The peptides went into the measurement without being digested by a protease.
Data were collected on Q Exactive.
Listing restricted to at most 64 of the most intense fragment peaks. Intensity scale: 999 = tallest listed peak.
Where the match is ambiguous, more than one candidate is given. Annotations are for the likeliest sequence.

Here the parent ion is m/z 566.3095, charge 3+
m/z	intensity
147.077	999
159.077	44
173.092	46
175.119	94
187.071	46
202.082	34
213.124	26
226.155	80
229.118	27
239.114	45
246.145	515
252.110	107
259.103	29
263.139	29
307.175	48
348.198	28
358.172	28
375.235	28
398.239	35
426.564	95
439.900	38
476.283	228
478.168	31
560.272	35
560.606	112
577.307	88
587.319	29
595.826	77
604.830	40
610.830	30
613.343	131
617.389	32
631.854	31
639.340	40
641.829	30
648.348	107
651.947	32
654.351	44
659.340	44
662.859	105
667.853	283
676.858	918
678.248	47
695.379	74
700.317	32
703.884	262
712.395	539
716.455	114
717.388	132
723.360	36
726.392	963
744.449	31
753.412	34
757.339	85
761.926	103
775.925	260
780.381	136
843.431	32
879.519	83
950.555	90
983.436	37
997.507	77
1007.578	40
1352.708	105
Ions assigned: 147.08 y1 +Q; 246.15 y2 +V; 617.39 b5; 716.46 b6 +V; 879.52 b7 +Y; 950.56 b8 +A; 1007.58 b9 +G; 604.83 b11++ +SN; 648.35 b12++ +S; 1352.71 b13 +G; 676.86 b13++; 726.39 b14++ +V; 775.93 b15++ +V; 229.12 y2-NH3; 595.83 b11-H2O++; 639.34 b12-H2O++; 667.85 b13-H2O++; 717.39 b14-H2O++; 202.08 int SN; 259.10 int GSN; 263.14 int VY; 358.17 int NSGV
Candidate peptides: {"KGRKFVYAGSNSGVVQ": "firm"}
Formula: C75H121N23O22 | Calculated mass: 1695.9057 Da | Backbone bonds with an ion: 10 of 15 | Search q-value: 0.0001 | Source protein: Semaphorin-4D (Sema4d, O09126) | Precursor neutral mass: 1695.907 Da